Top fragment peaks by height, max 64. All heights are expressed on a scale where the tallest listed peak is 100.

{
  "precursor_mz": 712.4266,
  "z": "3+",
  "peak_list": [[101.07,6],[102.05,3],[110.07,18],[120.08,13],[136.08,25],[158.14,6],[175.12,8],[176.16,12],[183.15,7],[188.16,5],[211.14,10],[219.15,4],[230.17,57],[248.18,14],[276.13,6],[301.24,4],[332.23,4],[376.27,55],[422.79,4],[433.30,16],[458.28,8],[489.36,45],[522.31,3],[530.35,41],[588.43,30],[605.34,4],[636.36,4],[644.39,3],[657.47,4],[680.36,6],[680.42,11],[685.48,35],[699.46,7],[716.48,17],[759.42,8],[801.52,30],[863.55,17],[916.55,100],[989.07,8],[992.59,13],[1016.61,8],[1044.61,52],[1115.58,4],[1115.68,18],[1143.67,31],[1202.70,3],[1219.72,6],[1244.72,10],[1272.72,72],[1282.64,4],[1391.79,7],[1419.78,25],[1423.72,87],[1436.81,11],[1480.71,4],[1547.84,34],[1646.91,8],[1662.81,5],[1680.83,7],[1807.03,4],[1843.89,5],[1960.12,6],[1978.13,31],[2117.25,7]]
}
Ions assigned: 916.55 -> b4; 1272.72 -> b7; 230.17 -> cleaved tag; 376.27 -> y1; 1044.61 -> b5; 489.36 -> y2; 1547.84 -> b9; 1143.67 -> b6; 801.52 -> b3; 588.43 -> y3; 1419.78 -> b8; 1115.68 -> a6; 716.48 -> y4; 863.55 -> y5; 120.08 -> immonium F; 992.59 -> y6; 1244.72 -> a7; 1016.61 -> a5; 1646.91 -> b10; 699.46 -> y4-NH3; 1391.79 -> a8; 276.13 -> internal FQ; 1219.72 -> y8; 101.07 -> immonium Q; 1807.03 -> y11; 301.24 -> a1; 1202.70 -> y8-NH3; 102.05 -> immonium E
Proposed sequence: (tmt)-VK(tmt)DDQVEFQVLK(tmt) [confident, 99%]
Modifications: a TMT 6/10/11-plex tag on the N-terminus, a TMT 6/10/11-plex tag on K2 and a TMT 6/10/11-plex tag on K12; Mass error: -1.2 ppm; Share of listed intensity explained: 61%; Bonds covered: 10 of 11; Taxon: Nematostella vectensis

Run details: This sample is of Nematostella vectensis origin. Recorded for this sample: material: decellularized mesoglea (extracellular matrix). The digest was prepared with trypsin. MS used: Q Exactive.